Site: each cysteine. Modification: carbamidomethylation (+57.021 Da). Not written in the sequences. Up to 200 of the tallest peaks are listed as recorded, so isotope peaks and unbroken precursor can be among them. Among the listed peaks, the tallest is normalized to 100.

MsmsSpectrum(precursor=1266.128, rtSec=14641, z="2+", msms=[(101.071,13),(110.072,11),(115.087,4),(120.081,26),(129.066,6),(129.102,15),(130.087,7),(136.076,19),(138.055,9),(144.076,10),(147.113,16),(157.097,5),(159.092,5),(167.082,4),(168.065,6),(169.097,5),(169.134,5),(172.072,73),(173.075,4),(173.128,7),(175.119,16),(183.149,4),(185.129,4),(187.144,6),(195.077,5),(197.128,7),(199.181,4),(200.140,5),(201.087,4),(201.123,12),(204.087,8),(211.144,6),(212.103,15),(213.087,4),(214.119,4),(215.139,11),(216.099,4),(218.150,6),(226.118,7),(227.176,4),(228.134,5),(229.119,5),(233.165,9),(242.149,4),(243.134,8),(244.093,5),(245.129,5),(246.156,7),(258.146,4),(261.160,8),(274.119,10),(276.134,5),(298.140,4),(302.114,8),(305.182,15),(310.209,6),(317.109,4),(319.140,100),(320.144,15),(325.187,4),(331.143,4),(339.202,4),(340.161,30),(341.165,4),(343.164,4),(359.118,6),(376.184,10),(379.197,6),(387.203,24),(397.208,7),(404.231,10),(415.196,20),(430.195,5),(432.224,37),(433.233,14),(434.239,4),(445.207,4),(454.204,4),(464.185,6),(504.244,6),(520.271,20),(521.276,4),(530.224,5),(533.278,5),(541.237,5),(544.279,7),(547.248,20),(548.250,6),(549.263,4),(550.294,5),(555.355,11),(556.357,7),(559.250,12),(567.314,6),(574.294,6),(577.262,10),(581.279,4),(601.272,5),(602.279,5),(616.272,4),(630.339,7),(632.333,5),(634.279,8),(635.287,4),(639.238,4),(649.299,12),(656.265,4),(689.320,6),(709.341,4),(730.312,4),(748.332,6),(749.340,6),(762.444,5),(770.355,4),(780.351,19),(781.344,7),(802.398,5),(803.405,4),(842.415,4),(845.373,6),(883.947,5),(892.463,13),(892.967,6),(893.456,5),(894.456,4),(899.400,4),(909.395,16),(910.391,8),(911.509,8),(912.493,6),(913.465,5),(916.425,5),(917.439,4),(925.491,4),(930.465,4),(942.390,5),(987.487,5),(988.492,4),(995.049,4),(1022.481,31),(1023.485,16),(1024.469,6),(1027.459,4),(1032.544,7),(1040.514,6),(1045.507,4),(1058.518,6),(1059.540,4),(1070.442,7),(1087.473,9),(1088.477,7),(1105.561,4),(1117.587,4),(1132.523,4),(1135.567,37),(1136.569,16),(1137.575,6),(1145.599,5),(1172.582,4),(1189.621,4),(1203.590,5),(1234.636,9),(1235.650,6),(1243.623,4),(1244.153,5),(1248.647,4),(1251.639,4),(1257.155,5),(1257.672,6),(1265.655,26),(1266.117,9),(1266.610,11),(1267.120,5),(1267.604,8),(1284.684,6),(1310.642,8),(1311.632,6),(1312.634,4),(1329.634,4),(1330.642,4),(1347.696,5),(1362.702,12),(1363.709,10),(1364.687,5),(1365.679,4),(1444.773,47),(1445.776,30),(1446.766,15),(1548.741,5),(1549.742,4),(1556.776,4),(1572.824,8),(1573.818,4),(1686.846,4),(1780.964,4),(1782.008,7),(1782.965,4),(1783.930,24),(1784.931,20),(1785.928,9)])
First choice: (carb)-QFIDSNPNQPLVILEMESGASAK, almost certain
Monoisotopic mass: 2530.2374 Da
Intensity explained: 58%
Source protein: Alanine--tRNA ligase, cytoplasmic (AARS1, P49588)
Residues the ladder does not order: M16-E17, S18-A20
Annotated peaks: 319.140: b(2), 172.072: b(1), 1444.773: y(14), 432.224: b(3), 1135.567: y(11), 1022.481: y(10), 1445.776: y(14) 13C, 340.161: internal PNQ, 120.081: imm. F, 1783.930: y(17), 520.271: y(6), 1784.931: y(17) 13C, 415.196: b(3)-NH3, 547.248: b(4), 780.351: y(8), 1136.569: y(11) 13C, 909.395: y(9), 1023.485: y(10) 13C, 147.113: y(1), 129.102: y(1)-H2O, 320.144: b(2) 13C, 305.182: y(3), 212.103: internal NP, 892.463: y(17)(2+), 101.071: imm. Q, 201.123: y(2)-NH3, 215.139: internal LE-CO, 1266.610: p(2+) 13C, 144.076: a(1), 404.231: a(3), 376.184: internal FID, 1266.117: p(2+), 233.165: internal FI-CO, 1785.928: y(17) 13C2, 1234.636: y(12), 1087.473: b(9), 634.279: b(5), 261.160: internal FI, 910.391: y(9) 13C, 302.114: b(2)-NH3, 243.134: internal LE, 1572.824: y(15), 130.087: y(1)-NH3, 226.118: internal QP, 1070.442: b(9)-NH3, 1088.477: b(9) 13C, 211.144: internal PL, 1235.650: y(12) 13C, 218.150: y(2), 845.373: b(7), 1137.575: y(11) 13C2, 129.066: internal GA, 892.967: y(17)(2+) 13C, 548.250: b(4) 13C, 748.332: b(6), 530.224: b(4)-NH3, 1347.696: y(13), 883.947: y(17)-NH3(2+), 1267.120: p(2+) 13C2, 229.119: internal ID, 550.294: internal PNQPL, 942.390: b(8)-NH3, 430.195: internal IDSN, 200.140: y(2)-H2O, 199.181: internal IL-CO, 1573.818: y(15) 13C, 183.149: internal PL-CO, 616.272: b(5)-H2O, 341.165: internal PNQ 13C, 635.287: b(5) 13C, 173.075: b(1) 13C, 339.202: internal QPL, 730.312: b(6)-H2O, 454.204: internal NPNQ, 317.109: internal DSN, 216.099: internal SGA, 227.176: internal IL, 521.276: y(6) 13C, 1686.846: y(16)

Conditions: The sample was taken from Homo sapiens. Sample details: material: cell line; strain: SNU119. The proteins underwent trypsin digestion. MS2 fragmentation method: HCD.